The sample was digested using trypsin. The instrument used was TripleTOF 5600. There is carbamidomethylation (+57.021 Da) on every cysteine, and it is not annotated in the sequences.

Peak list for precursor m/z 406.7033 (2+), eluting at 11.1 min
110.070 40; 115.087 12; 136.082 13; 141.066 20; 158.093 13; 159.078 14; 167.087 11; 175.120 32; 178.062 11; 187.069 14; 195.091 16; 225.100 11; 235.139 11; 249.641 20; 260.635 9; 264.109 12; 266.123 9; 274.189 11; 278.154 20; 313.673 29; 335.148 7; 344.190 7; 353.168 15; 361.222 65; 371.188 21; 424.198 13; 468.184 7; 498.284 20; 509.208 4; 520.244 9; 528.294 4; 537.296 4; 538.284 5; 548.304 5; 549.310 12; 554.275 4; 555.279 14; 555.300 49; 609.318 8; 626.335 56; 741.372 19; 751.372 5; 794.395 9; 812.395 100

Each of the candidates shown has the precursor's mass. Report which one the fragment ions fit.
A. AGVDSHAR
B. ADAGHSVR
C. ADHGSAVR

B.

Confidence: secure
Fragment matches: 812.395 prec | 361.222 y3 | 626.335 y6 | 555.300 y5 | 110.070 H immonium | 175.120 y1 | 313.673 y6²⁺ | 371.188 y7²⁺ | 249.641 y4²⁺ | 498.284 y4 | 278.154 y5²⁺ | 741.372 y7 | 195.091 internal GH | 159.078 a2 | 187.069 b2 | 158.093 y1-NH3 | 274.189 y2 | 225.100 internal HS | 266.123 internal AGH | 609.318 y6-NH3 | 344.190 y3-NH3 | 538.284 y5-NH3 | 537.296 y5-H2O